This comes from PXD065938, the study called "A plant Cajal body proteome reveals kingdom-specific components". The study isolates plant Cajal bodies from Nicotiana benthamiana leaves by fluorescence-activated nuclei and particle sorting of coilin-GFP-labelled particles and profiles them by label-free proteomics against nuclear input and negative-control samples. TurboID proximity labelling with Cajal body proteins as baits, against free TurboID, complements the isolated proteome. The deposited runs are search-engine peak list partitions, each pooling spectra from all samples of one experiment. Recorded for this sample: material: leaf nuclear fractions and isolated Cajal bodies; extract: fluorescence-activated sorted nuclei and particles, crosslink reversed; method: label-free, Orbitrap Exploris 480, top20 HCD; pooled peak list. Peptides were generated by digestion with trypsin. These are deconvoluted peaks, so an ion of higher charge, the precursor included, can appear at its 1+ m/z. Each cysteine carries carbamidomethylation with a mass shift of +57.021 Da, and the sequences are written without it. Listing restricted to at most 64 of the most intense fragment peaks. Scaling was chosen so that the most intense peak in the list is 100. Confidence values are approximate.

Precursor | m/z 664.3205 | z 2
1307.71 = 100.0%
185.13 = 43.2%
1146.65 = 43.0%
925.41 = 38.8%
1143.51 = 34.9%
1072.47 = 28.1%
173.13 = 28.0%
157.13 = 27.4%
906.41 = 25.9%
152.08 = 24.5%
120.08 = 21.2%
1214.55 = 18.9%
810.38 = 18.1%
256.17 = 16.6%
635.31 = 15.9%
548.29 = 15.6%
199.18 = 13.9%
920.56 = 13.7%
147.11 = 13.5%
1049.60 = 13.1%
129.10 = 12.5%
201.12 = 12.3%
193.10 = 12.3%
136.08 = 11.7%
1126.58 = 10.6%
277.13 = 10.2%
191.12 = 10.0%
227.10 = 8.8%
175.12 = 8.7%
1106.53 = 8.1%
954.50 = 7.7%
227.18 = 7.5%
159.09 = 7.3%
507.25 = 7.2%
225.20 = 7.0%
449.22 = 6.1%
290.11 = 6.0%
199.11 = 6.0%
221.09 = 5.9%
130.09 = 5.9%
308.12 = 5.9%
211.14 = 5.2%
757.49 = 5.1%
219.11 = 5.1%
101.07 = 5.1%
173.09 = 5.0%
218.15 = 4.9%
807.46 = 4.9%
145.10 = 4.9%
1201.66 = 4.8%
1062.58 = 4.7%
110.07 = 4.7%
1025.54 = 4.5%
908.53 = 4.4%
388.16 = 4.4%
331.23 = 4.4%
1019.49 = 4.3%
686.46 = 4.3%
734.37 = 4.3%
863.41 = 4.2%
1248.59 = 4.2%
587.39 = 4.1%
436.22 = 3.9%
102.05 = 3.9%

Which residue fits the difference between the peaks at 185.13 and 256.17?
The residue matching the gap of 71.04 is alanine (A), residue mass 71.04.

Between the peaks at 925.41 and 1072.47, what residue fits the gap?
Spacing 147.06 -> phenylalanine (F), residue mass 147.07.

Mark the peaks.
immonium F = 120.08, y1-H2O = 129.10, y1-NH3 = 130.09, y1 = 147.11, a2 = 157.13, b2 = 185.13, y2-NH3 = 201.12, y2 = 218.15, b3 = 256.17, y3 = 331.23, y5 = 548.29, y7 = 810.38, y8 = 925.41, y9 = 1072.47, y10 = 1143.51, y11 = 1214.55

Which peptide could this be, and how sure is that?
1) IAAFDFDGCLAK	high, 99%

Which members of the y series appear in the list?
y1, y2, y3, y5, y7, y8, y9, y10 and y11.

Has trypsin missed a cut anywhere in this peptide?
There are none.

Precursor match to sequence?
The mass error is -1.0 ppm, as the calculated m/z is 664.3212.

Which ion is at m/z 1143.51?
m/z 1143.51 is y10: the last 10 residues (AFDFDGCLAK), charge 1+.